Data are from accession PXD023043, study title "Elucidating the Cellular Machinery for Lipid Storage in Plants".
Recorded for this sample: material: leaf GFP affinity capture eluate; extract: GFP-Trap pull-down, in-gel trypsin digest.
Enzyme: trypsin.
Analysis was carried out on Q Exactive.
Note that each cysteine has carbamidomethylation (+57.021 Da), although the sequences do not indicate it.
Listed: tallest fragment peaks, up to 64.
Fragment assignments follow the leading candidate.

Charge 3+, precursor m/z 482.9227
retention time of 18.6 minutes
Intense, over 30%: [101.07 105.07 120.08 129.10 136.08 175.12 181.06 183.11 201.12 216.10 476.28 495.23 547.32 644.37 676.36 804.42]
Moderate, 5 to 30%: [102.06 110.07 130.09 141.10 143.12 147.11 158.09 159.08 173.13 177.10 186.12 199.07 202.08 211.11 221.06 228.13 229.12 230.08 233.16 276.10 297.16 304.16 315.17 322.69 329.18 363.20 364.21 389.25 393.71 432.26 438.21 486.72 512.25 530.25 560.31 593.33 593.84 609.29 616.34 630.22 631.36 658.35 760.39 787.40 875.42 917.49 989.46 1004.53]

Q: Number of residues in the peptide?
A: Residues: 14.

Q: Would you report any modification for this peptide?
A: No reportable modification.

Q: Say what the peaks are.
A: 147.11 y1; 389.25 y4; 476.28 y5; 547.32 y6; 676.36 y7; 804.42 y8; 917.49 y9; 1004.53 y10; 616.34 y12^2; 216.10 b2; 329.18 b3; 530.25 b5; 129.10 y1-H2O; 130.09 y1-NH3; 658.35 y7-H2O; 787.40 y8-NH3; 393.71 y8-H2O^2; 199.07 b2-NH3; 512.25 b5-H2O; 202.08 internal-SGG; 297.16 internal-LNS-H2O; 315.17 internal-LNS; 101.07 imm. Q; 102.06 imm. E

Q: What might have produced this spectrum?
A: SQLNSLQEASGGKK
Confidence: almost certain, 99%
Probable second peptide in the scan: EVDINDEAQKER [z=3] - 175.12 y1; 229.12 b2; 304.16 y2; 432.26 y3; 631.36 y5; 760.39 y6; 875.42 y7; 989.46 y8